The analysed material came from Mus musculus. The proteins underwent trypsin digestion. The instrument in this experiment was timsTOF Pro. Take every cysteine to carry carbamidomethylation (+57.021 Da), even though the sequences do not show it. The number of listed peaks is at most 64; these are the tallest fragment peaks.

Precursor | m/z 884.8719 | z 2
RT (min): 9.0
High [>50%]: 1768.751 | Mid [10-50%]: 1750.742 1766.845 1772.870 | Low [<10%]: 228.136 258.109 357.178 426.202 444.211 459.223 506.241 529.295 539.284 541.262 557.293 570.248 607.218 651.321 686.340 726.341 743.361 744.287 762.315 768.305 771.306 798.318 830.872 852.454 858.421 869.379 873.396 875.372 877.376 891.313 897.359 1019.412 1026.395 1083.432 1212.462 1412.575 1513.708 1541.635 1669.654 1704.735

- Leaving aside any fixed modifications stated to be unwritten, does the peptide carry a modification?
  Yes. Modification list: oxidation on M10.

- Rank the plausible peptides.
  1) VQESLEGEEM(+15.99)DEETK - 99%

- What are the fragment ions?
  228.136 -> b2; 357.178 -> b3; 426.202 -> b4-H2O; 444.211 -> b4; 506.241 -> y4; 539.284 -> b5-H2O; 557.293 -> b5; 686.340 -> b6; 726.341 -> b7-NH3; 743.361 -> b7; 762.315 -> y13-H2O^2; 768.305 -> y6; 771.306 -> y13^2; 897.359 -> y7; 1026.395 -> y8; 1083.432 -> y9; 1212.462 -> y10; 1412.575 -> y12; 1541.635 -> y13; 1669.654 -> y14; 1768.751 -> precursor

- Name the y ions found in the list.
  y4, y6, y7, y8, y9, y10, y12, y13 and y14.

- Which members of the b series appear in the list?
  b2, b3, b4, b5, b6 and b7.

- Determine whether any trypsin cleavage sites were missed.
  Zero.

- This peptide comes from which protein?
  Zinc finger FYVE domain-containing protein 1 (Zfyve1, Q810J8), residues 126 to 140 (shared; other genes: 1).